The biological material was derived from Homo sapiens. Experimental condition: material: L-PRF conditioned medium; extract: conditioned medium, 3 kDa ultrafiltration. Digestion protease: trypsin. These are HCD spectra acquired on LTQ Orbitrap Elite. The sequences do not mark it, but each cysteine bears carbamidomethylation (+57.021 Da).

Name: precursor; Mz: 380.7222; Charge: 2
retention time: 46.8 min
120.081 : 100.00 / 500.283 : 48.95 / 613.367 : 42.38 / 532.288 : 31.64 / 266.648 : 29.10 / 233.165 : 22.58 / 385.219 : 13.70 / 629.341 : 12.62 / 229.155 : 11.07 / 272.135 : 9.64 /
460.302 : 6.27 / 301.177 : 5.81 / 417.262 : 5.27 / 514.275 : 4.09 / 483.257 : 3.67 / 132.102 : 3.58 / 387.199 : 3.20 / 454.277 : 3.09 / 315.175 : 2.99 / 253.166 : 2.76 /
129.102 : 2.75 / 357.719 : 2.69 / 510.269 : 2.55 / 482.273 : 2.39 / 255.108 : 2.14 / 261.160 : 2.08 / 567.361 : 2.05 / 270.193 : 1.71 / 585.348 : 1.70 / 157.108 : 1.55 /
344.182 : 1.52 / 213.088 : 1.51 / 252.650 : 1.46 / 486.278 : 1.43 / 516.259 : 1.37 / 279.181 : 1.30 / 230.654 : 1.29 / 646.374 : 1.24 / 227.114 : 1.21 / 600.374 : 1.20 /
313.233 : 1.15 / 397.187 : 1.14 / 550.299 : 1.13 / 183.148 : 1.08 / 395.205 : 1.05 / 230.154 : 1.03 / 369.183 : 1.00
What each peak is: 132.102 (y1); 229.155 (y2); 385.219 (b4); 532.288 (b5); 266.648 (b5^2); 629.341 (b6); 315.175 (b6^2); 514.275 (b5-18); 120.081 (imm. F)
ID: QGAKFPI - tentative, 60% or none of these - tentative, 40%
Measured neutral mass: 759.430 Da